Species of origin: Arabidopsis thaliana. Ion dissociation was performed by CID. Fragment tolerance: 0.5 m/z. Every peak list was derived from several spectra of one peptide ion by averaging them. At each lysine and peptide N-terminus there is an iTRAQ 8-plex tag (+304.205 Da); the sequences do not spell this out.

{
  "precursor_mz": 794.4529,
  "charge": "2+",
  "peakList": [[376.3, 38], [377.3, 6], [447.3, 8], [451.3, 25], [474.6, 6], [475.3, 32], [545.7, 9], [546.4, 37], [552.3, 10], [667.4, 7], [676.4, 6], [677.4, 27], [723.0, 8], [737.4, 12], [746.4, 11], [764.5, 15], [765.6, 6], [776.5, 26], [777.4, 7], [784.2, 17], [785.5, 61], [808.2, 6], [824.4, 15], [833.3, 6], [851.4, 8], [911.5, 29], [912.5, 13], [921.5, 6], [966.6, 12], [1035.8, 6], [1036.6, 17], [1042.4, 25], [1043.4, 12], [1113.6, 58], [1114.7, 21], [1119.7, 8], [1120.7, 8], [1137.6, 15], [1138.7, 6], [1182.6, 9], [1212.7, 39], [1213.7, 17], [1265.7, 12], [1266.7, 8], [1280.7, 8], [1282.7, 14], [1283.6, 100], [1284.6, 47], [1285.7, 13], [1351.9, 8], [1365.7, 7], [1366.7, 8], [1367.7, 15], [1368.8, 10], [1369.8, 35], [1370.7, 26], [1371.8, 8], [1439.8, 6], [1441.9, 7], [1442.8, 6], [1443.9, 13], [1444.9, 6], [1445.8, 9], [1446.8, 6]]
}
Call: AVAMSSGQTK [very strong, 99%]
Modified residues: only the fixed ones; Elemental formula: C53[13C]14H118N18[15N]2O21S; Theoretical neutral mass: 1586.8912 Da; Bonds covered: 8 of 9; Protein match: Small ribosomal subunit protein bS1c (RPS1, Q93VC7); Organism: Arabidopsis thaliana; Order not shown by the fragments: G7-Q8
Fragment ions: y1 +K at 451.3, y2 +T at 552.3, y4 +GQ at 737.4, y5 +S at 824.4, y6 +S at 911.5, y7 +M at 1042.4, y8 +A at 1113.6, y9 +V at 1212.7, b1 +A at 376.3, b2 +V at 475.3, b3 +A at 546.4, b4 +M at 677.4, b5 +S at 764.5, b6 +S at 851.4, b8 +GQ at 1036.6, b9 +T at 1137.6, b5-H2O at 746.4, a2 at 447.3, precursor-H2O++ at 785.5, b1 iso1 at 377.3, b5 iso1 at 765.6, y6 iso1 at 912.5, y7 iso1 at 1043.4, y8 iso1 at 1114.7, b9 iso1 at 1138.7, y9 iso1 at 1213.7